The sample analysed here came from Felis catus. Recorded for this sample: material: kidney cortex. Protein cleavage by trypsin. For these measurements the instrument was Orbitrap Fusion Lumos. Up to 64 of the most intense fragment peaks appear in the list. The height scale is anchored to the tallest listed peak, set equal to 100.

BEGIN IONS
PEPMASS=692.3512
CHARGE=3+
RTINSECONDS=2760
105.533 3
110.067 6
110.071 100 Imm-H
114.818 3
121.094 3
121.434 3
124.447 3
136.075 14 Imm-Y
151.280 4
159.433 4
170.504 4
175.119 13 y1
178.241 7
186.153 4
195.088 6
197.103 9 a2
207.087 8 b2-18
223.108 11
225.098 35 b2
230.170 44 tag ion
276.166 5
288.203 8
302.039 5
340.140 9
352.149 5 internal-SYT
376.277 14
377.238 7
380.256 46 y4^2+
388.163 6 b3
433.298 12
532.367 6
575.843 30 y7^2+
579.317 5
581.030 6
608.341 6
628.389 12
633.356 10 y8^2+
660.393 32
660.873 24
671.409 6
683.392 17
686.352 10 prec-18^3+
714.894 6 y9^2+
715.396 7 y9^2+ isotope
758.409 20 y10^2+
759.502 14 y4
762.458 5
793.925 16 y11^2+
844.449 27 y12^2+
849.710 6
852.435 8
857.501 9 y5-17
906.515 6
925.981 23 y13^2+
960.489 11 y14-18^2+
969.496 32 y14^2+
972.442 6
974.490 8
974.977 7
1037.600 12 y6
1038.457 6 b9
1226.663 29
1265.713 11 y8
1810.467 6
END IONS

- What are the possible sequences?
  HSYTASYDIYDLNK(+229.16)R - firm, 99%

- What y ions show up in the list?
  y1, y4, y6, y7, y8, y9, y10, y11, y12, y13 and y14.

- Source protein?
  Dipeptidyl peptidase 4 (DPP4, Q9N2I7), residues 125 to 139.